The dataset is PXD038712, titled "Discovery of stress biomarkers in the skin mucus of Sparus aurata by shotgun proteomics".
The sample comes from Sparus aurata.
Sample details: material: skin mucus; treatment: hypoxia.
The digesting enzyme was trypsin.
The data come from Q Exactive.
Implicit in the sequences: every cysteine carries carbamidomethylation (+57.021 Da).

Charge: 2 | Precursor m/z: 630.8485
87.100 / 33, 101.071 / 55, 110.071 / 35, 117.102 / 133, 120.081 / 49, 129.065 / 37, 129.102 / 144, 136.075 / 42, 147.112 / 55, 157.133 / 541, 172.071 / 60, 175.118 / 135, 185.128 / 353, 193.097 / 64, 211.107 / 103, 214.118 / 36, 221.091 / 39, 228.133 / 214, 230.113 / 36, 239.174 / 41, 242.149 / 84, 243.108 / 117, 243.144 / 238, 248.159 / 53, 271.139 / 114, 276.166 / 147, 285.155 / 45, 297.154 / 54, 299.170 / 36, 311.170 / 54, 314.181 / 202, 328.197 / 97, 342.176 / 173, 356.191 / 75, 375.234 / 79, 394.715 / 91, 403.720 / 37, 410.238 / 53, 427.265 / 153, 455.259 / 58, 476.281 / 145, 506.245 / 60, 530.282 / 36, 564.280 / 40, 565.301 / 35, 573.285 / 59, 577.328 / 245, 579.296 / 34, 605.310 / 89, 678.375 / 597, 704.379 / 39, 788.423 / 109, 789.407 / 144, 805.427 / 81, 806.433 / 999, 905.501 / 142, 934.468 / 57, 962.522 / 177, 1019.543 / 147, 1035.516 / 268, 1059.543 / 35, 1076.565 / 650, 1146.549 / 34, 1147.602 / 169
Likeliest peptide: LAGGGVQTTTVTR [99%]
Mods: none | Theoretical neutral mass: 1259.6834 Da | Error: -0.7 ppm | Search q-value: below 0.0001 | Source protein: AHNAK nucleoprotein (AHNAK, A0A671VWS5) | Protein positions: 185-197 | Species: Sparus aurata
Assigned peaks: Imm-Q at 101.07 | int. AG at 129.07 | a2 at 157.13 | int. GGG at 172.07 | y1 at 175.12 | b2 at 185.13 | int. GGV at 214.12 | int. VQ at 228.13 | int. QT at 230.11 | b3 at 242.15 | int. AGGG at 243.11 | int. GGGV at 271.14 | y2 at 276.17 | int. GVQ at 285.16 | b4 at 299.17 | a5 at 328.20 | int. GGVQ at 342.18 | b5 at 356.19 | y3 at 375.23 | y7-H2O++ at 394.72 | y7++ at 403.72 | a6 at 427.27 | b6 at 455.26 | y4 at 476.28 | b7-H2O at 565.30 | y5 at 577.33 | y6 at 678.38 | y7-H2O at 788.42 | y7-NH3 at 789.41 | y7 at 806.43 | y8 at 905.50 | y9 at 962.52 | y10 at 1019.54 | y11-NH3 at 1059.54 | y11 at 1076.57 | y12 at 1147.60